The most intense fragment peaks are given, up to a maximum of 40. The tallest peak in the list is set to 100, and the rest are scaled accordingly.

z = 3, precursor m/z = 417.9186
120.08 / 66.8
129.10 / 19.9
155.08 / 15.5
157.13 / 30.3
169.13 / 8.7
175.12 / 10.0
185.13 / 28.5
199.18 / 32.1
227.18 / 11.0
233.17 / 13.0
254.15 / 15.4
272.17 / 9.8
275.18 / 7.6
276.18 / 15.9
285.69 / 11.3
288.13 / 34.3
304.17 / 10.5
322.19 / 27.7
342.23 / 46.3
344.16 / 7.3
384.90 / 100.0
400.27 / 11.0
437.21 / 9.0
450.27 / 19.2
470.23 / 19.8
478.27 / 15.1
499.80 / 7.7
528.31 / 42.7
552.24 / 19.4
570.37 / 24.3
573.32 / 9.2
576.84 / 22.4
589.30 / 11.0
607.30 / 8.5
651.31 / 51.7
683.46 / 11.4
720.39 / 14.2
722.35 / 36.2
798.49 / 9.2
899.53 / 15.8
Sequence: VPGVTDLGLKPR
Confidence: 0.99
Could also be: none found
Modifications: none | Precursor error: -0.6 ppm | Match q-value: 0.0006 | Neutral mass: 1250.734 Da
Assigned peaks: y1 175.12 | y2 272.17 | y3 400.27 | y5 570.37 | y5(2+) 285.69 | y6 683.46 | y6(2+) 342.23 | y7 798.49 | y8 899.53 | y8(2+) 450.27 | y9(2+) 499.80 | y10(2+) 528.31 | y11(2+) 576.84 | y11(3+) 384.90 | b3 254.15 | a2 169.13 | internal PGVTD 470.23

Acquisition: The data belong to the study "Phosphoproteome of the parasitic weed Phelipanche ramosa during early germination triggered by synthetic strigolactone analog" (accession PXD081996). The study examines protein phosphorylation changes in conditioned seeds of the root parasitic weed branched broomrape during early germination induced by the synthetic strigolactone analog rac-GR24. Conditioned seeds were treated with GR24 or water for 30 min and 6 h, and peptides before and after phosphopeptide enrichment were profiled. Only one run is deposited here. Conditions of this sample: organism: Phelipanche ramosa; material: seeds. Proteolysis was carried out with trypsin. Spectra were recorded on Orbitrap Exploris 240 using HCD fragmentation.